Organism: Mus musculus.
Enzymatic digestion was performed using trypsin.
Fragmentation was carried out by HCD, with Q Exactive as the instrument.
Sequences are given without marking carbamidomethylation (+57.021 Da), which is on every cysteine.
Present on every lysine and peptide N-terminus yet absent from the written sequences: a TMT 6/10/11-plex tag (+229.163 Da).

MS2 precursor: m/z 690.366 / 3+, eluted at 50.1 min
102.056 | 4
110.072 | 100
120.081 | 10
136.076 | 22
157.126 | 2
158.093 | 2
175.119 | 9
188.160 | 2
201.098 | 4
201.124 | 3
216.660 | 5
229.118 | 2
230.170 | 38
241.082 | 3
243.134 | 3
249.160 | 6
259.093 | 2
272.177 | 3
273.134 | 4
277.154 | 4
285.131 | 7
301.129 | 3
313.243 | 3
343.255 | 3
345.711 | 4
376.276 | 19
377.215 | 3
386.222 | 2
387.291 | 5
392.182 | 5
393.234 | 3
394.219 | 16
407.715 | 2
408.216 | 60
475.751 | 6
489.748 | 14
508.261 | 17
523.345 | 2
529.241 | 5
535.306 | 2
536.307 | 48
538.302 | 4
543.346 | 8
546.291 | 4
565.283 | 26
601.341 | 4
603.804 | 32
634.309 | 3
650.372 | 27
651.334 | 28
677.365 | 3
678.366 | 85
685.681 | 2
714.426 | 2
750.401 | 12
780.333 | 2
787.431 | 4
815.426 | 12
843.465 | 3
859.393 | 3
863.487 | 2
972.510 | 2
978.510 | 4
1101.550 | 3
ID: YDGIHYLDIVDCK
Certainty: firm, 99%
Modifications: only the fixed ones
Theoretical neutral mass: 2068.0705 Da
Backbone bonds with an ion: 12 of 12
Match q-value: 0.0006
Protein: Titin (Ttn, A2ASS6)
Protein positions: 1897-1909
Species: Mus musculus
Observed mass: 2068.076 Da
Residues the ladder does not order: none
Annotated peaks: 110.072 [immonium H]; 136.076 [immonium Y]; 201.124 [internal LD-CO]; 229.118 [internal LD]; 230.170 [intact tag]; 249.160 [internal YL-CO]; 273.134 [internal HY-CO]; 277.154 [internal YL]; 301.129 [internal HY]; 376.276 [y1+]; 392.182 [internal YLD]; 393.234 [b1+]; 408.216 [b5++]; 489.748 [b6++]; 508.261 [b2+]; 529.241 [internal HYLD]; 536.307 [y2+]; 546.291 [b7++]; 565.283 [b3+]; 603.804 [b8++]; 634.309 [y3-NH3+]; 650.372 [a4+]; 651.334 [y3+]; 678.366 [b4+]; 750.401 [y4+]; 787.431 [a5+]; 815.426 [b5+]; 863.487 [y5+]; 978.510 [y6+]